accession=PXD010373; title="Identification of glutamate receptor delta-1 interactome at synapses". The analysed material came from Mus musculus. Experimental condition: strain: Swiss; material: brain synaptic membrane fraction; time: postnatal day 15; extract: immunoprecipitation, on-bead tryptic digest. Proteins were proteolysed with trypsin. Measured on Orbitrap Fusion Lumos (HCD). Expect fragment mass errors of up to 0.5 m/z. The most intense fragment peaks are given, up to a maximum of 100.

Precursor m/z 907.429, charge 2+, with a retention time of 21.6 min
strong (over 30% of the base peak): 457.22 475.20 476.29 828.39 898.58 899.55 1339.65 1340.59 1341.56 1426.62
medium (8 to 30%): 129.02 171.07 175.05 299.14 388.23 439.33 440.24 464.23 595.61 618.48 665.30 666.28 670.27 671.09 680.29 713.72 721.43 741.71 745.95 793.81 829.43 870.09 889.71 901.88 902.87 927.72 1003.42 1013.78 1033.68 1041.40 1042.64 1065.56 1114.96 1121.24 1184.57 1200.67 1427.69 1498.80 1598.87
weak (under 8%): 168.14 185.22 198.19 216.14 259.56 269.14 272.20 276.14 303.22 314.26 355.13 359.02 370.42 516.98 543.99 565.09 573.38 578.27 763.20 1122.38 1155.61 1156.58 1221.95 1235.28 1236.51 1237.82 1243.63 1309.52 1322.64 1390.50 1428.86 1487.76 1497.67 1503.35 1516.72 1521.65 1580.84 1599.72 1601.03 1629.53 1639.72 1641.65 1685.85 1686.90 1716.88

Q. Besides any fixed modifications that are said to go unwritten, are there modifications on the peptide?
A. The answer is no.

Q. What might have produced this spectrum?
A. KSTASPSNNVYSGGSMAR - secure

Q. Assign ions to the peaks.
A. 175.05 y1; 198.19 b2-H2O; 216.14 b2; 299.14 b3-H2O; 388.23 b4; 457.22 b5-H2O; 464.23 y4; 475.20 b5; 578.27 y6; 665.30 y7; 670.27 y13++; 713.72 y14++; 828.39 y8; 898.58 prec-H2O++; 1041.40 y10; 1155.61 y11; 1339.65 y13; 1340.59 y13 isotope; 1426.62 y14; 1427.69 y14 isotope; 1497.67 y15; 1498.80 y15 isotope; 1580.84 y16-H2O; 1598.87 y16; 1599.72 y16 isotope; 1639.72 b17; 1685.85 y17; 1686.90 y17 isotope